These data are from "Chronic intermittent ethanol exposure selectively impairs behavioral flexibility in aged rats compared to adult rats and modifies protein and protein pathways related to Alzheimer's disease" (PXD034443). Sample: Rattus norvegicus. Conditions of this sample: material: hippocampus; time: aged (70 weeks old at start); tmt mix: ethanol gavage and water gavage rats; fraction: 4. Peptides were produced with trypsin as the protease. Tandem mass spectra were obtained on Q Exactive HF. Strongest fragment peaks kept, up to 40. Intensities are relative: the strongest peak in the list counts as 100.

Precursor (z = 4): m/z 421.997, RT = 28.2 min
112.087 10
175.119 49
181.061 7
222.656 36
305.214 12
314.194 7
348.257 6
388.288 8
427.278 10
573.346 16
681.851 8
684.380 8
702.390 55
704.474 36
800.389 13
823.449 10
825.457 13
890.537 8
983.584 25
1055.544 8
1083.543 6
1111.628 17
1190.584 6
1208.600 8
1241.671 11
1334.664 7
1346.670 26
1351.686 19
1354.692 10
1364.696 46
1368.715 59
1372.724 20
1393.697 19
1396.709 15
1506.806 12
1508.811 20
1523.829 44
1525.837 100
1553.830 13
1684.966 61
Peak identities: y1 = 175.119, y3(2+) = 222.656, y4 = 573.346, y5 = 702.390, b3 = 983.584, b5 = 1241.671, y2-NH3 = 314.194, y3-NH3 = 427.278, y5-H2O = 684.380, y6-NH3 = 800.389, prec = 1684.966, immonium R-NH3 = 112.087, whole tag = 305.214
Proposed sequence: [TMTpro]-MK[TMTpro]DEELRR
Certainty: 0.99
Chemical formula: C59[13C]14H127N17[15N]4O21S | Calculated monoisotopic mass: 1683.9587 Da | Intensity explained: 36% | Cleavages seen: 4 of 7 | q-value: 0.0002